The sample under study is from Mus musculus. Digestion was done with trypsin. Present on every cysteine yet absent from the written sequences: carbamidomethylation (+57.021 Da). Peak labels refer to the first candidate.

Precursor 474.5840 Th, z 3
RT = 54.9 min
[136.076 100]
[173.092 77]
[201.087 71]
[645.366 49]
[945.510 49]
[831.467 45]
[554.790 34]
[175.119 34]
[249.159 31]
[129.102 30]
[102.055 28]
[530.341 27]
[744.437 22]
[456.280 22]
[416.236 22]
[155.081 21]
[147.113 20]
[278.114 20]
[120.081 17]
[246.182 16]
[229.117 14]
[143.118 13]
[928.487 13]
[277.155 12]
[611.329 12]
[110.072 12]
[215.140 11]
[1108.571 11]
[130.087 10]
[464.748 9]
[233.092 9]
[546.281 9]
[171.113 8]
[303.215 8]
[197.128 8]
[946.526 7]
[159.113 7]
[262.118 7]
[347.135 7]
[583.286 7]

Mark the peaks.
175.119 -> y1, 303.215 -> y2, 530.341 -> y4, 645.366 -> y5, 744.437 -> y6, 831.467 -> y7, 416.236 -> y7^2, 945.510 -> y8, 1108.571 -> y9, 554.790 -> y9^2, 611.329 -> y10^2, 201.087 -> b2, 928.487 -> y8-NH3, 464.748 -> y8-NH3^2, 546.281 -> y9-NH3^2, 173.092 -> a2, 249.159 -> int. IY-CO, 277.155 -> int. IY, 278.114 -> int. YN, 102.055 -> imm. E, 136.076 -> imm. Y

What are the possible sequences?
AEIYNSVDQVKR 99%

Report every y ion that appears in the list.
y1, y2, y4, y5, y6, y7, y8, y9 and y10.

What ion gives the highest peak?
It is imm. Y at m/z 136.076: the immonium ion of tyrosine.

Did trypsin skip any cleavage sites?
The sequence shows 1: after K11.